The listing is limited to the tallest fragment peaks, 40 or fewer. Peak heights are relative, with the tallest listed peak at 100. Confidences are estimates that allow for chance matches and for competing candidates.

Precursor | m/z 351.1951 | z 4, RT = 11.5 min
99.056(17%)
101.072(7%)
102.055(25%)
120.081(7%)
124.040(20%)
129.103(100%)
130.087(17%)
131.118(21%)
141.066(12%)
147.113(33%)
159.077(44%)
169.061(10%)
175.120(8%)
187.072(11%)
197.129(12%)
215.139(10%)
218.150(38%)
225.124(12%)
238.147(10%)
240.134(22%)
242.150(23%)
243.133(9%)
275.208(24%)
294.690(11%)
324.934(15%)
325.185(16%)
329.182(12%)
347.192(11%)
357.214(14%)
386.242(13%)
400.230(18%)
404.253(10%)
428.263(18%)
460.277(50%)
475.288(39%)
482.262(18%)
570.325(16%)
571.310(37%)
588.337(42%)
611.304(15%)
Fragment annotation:
  147.113 y1+ +K
  275.208 y2+ +K
  404.253 y3+ +E
  475.288 y4+ +A
  238.147 y4++
  294.690 y5++ +L
  187.072 b2+ +DA
  129.103 y1-H2O+
  130.087 y1-NH3+
  386.242 y3-H2O+
  169.061 b2-H2O+
  159.077 a2+
  329.182 internal AEK
  101.072 Imm-Q
  102.055 Imm-E
Best hit: DAQEKLELAEKK (prob. 99%)
Chemical formula: C60H104N16O22; Precursor error: +0.1 ppm; Explained intensity: 43%; Bonds covered: 6 of 11; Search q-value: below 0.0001; Precursor neutral mass: 1400.751 Da

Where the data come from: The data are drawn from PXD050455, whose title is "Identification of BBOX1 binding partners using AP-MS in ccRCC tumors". The sample was taken from Homo sapiens. Recorded for this sample: material: cell-derived xenograft tumor; extract: HA-agarose immunoprecipitate, tryptic digest. Proteins were proteolysed with trypsin. Fragmentation was carried out by HCD, with Q Exactive HF as the instrument.